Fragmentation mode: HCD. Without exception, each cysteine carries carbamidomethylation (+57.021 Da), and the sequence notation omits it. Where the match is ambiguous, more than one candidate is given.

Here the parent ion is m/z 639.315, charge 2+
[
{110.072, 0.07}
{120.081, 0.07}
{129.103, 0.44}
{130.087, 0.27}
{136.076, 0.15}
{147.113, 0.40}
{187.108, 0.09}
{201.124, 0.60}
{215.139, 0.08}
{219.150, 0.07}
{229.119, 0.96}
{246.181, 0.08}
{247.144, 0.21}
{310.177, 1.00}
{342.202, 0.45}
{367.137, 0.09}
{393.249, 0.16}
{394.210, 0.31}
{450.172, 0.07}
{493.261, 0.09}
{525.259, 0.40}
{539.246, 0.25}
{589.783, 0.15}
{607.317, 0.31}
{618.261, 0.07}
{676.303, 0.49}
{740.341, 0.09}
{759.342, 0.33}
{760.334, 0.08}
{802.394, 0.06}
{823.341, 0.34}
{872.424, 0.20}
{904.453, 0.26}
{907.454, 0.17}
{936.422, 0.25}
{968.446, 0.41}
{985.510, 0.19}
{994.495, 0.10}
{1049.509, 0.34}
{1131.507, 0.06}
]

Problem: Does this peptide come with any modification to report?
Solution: Yes, the peptide has oxidation on M5.

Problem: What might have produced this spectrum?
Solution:
- VELLM[Oxidation]HNDYK - 0.99

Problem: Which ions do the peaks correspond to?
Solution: {"y1": 147.113, "y2": 310.177, "y4": 539.246, "y5": 676.303, "y6": 823.341, "y7": 936.422, "y8": 1049.509, "y8²⁺": 525.259, "y9²⁺": 589.783, "b2": 229.119, "b3": 342.202, "b8": 968.446, "b9": 1131.507, "y1-H2O": 129.103, "y1-NH3": 130.087, "y6-CH4SO": 759.342, "y7-CH4SO": 872.424, "y8-CH4SO": 985.510, "y8-CH4SO²⁺": 493.261, "b8-CH4SO": 904.453, "a2": 201.124, "parent-CH4SO²⁺": 607.317, "internal-HND": 367.137, "imm. H": 110.072, "imm. Y": 136.076}

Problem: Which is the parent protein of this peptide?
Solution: Importin subunit alpha-5 (KPNA1, P52294), residues 302 to 311; the same sequence is also encoded elsewhere (other genes: 2).

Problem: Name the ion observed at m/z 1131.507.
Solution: m/z 1131.507 is due to b9, that is, the first 9 residues (VELLMHNDY), charge 1+.

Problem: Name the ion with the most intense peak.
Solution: The annotation at m/z 310.177 is y2, which stands for the last 2 residues (YK), charge 1+.

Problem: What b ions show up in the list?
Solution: b2, b3, b8 and b9.